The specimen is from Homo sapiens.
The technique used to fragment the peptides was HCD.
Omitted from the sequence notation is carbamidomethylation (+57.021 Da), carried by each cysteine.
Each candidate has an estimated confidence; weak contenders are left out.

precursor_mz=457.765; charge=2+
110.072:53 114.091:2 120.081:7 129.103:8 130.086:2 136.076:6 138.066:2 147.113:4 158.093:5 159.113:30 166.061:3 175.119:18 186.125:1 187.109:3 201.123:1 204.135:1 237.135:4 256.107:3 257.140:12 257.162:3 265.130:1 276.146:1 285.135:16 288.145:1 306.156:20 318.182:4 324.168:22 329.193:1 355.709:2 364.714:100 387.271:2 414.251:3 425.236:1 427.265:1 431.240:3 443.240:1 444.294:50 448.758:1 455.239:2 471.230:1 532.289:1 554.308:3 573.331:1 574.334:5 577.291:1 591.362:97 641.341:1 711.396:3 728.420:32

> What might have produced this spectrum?
SVHFGLVR
Est. probability: 0.99

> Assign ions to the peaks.
- 110.072: H immonium
- 120.081: F immonium
- 158.093: y(1)-NH3
- 159.113: a(2)
- 175.119: y(1)
- 187.109: b(2)
- 237.135: int VH
- 257.140: int HF-CO
- 257.162: y(2)-NH3
- 285.135: int HF
- 306.156: b(3)-H2O
- 318.182: int FGL
- 324.168: b(3)
- 364.714: y(6)++
- 387.271: y(3)
- 414.251: y(7)++
- 427.265: y(4)-NH3
- 443.240: a(4)
- 444.294: y(4)
- 448.758: parent-H2O++
- 455.239: int HFGL
- 471.230: b(4)
- 574.334: y(5)-NH3
- 591.362: y(5)
- 641.341: b(6)
- 711.396: y(6)-NH3
- 728.420: y(6)